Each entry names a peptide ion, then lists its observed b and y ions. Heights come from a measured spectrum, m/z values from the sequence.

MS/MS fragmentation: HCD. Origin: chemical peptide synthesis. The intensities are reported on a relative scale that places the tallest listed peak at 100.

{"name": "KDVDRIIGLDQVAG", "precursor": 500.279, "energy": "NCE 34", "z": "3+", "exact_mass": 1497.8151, "mzs": [147.076, 244.129, 246.145, 343.198, 364.208, 420.751, 449.261, 458.225, 505.803, 563.317, 614.326, 627.346, 628.354, 676.880, 712.399, 727.410, 840.494, 897.515, 1010.599, 1125.626, 1253.685, 1255.700], "intensities": [80, 7, 3, 3, 3, 11, 15, 3, 30, 100, 9, 77, 18, 7, 2, 8, 15, 7, 12, 38, 12, 3], "annotation": ["y2", "b2", "y3", "b3", "b6²⁺", "b7²⁺", "b8²⁺", "b4", "b9²⁺", "b10²⁺", "b5", "b11²⁺", "y12²⁺", "b12²⁺", "b13²⁺", "b6", "b7", "b8", "b9", "b10", "b11", "y12"]}

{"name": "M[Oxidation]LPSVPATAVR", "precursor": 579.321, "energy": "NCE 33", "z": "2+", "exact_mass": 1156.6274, "mzs": [175.119, 261.127, 307.685, 357.219, 358.180, 449.261, 517.309, 614.362, 713.430, 800.462, 897.515, 1010.599], "intensities": [3, 14, 3, 1, 2, 8, 2, 57, 5, 10, 100, 1], "annotation": ["y1", "b2", "y6²⁺", "y7²⁺", "b3", "y9²⁺", "y5", "y6", "y7", "y8", "y9", "y10"]}

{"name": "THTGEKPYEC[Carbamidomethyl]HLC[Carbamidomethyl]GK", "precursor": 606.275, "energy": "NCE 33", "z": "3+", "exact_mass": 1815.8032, "mzs": [147.113, 204.134, 239.114, 340.162, 364.165, 387.673, 477.249, 526.226, 582.252, 614.308, 646.300, 654.321, 727.330, 739.332, 774.339, 789.856, 807.345, 835.856, 903.381, 1066.444, 1163.497], "intensities": [15, 23, 100, 16, 41, 5, 13, 7, 14, 14, 13, 5, 5, 19, 11, 60, 4, 4, 8, 7, 49], "annotation": ["y1", "y2", "b2", "b3", "y3", "y6²⁺", "y4", "b5", "y9²⁺", "y5", "y10²⁺", "b6", "b12²⁺", "y12²⁺", "y6", "y13²⁺", "b13²⁺", "b14²⁺", "y7", "y8", "y9"]}